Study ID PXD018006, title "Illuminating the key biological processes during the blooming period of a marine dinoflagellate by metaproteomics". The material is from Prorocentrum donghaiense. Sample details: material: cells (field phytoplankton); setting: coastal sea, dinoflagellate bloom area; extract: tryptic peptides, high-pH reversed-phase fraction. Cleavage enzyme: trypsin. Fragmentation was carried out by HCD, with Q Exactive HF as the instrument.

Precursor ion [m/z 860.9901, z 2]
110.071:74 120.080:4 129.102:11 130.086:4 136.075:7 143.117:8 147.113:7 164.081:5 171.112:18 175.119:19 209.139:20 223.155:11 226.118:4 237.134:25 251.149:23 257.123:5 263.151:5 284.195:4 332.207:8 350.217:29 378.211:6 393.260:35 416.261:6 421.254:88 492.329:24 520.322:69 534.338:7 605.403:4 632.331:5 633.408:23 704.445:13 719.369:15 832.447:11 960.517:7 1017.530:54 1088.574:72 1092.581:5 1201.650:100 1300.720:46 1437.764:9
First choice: AVLHVIAGQLSSEQIR (prob. 0.99)
Mass error: +1.4 ppm; Matched intensity: 91%; Bonds covered: 12 of 15; Order not fixed by the main ion series: A1-V2, S12-E13, Q14-I15
Fragment annotation:
110.071 74 immonium H
120.080 4 ?
129.102 11 ?
130.086 4 ?
136.075 7 ?
143.117 8 a2+
147.113 7 ?
164.081 5 ?
171.112 18 b2+
175.119 19 y1+
209.139 20 internal-HV-CO
223.155 11 internal-LH-CO
226.118 4 ?
237.134 25 internal-HV
251.149 23 internal-LH
257.123 5 internal-AGQ
263.151 5 ?
284.195 4 b3+
332.207 8 ?
350.217 29 internal-VLH
378.211 6 ?
393.260 35 a4+
416.261 6 y3+
421.254 88 b4+
492.329 24 a5+
520.322 69 b5+
534.338 7 ?
605.403 4 ?
632.331 5 y5+
633.408 23 b6+
704.445 13 b7+
719.369 15 y6+
832.447 11 y7+
960.517 7 y8+
1017.530 54 y9+
1088.574 72 y10+
1092.581 5 ?
1201.650 100 y11+
1300.720 46 y12+
1437.764 9 y13+